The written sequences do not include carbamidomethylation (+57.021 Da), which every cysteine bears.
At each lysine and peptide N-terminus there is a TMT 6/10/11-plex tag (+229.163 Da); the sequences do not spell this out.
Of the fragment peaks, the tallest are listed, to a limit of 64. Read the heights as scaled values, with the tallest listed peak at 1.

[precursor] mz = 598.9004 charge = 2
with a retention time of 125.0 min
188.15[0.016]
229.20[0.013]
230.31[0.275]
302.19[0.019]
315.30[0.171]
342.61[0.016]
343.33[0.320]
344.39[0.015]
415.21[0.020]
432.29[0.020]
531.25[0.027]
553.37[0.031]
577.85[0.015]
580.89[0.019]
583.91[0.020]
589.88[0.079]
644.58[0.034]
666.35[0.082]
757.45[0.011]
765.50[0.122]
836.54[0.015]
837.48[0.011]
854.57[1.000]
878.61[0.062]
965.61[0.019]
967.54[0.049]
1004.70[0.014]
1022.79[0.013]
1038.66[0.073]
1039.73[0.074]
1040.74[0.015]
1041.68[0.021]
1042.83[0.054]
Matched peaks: a1 (315.30), b1 (343.33), y5 (531.25), b3 (553.37), precursor-H2O++ (589.88), y6 (644.58), b4 (666.35), b5 (765.50), y8-H2O (836.54), y8 (854.57), b6 (878.61), b7 (965.61), b8-H2O (1004.70)
Hits: {"LPLLVISGR": 0.99}
PTMs: only the fixed ones
Precursor error: +0.6 ppm
Intensity explained: 72%
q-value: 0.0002
Protein: Serine protease (PAPYR_8003, A0ABQ8UD34)
Location: 217-225
Species: Paratrimastix pyriformis
Measured neutral mass: 1195.786 Da

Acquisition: The sample originates from Paratrimastix pyriformis. Sample conditions: material: cells; tmt channels: differential centrifugation subcellular fractions (LOPIT). The protease here was trypsin. Spectra were recorded on Orbitrap Fusion using CID fragmentation. Fragment m/z values are accurate only to about 0.5.